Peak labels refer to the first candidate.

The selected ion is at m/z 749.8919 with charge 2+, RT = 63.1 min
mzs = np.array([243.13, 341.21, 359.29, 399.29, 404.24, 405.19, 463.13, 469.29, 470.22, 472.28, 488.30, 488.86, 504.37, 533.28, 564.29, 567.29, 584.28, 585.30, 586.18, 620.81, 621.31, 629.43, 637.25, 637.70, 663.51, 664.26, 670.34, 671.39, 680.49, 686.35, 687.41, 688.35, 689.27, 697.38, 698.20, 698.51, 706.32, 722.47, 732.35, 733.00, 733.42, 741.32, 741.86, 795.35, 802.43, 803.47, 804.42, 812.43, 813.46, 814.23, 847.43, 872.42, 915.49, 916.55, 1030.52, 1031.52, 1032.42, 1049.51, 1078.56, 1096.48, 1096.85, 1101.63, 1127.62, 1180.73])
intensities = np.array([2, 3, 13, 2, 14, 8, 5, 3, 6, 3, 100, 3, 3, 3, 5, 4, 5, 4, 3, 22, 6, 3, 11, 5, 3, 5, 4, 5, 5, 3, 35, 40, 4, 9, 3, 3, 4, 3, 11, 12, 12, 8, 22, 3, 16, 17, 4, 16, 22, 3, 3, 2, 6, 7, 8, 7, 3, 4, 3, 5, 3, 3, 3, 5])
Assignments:
- 404.24: y3
- 687.41: y6
- 802.43: y7
- 915.49: y8
- 1030.52: y9
- 637.25: y11²⁺
- 341.21: b3
- 469.29: b4
- 584.28: b5
- 697.38: b6
- 812.43: b7
- 670.34: y6-NH3
- 567.29: b5-NH3
- 795.35: b7-NH3
- 1078.56: b10-NH3
- 741.86: p-NH3²⁺
- 698.20: b6 iso1
Match: ILNQDLDPSVTQR
Assignment confidence: high, 99%
Other possibilities: nothing close
PTMs: none; Calculated mass: 1497.7787 Da; Matched intensity: 29%; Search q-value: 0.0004; From protein: Uncharacterized protein (AB1Y20_000582, A0AB34K695); Location: 122-134; Taxon: Prymnesium parvum; Observed mass: 1497.769 Da; Stretches of unproven order: P8-V10, T11-R13

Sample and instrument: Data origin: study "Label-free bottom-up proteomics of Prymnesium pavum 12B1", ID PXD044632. This one is from Prymnesium parvum. Recorded for this sample: strain: 12B1; material: lyophilized cell pellet; extract: tryptic peptides (urea/SDS lysate). The digestion used trypsin. Spectra were acquired by CID fragmentation; the instrument was Orbitrap Fusion. Fragment masses are of low resolution, good to about 0.5 m/z.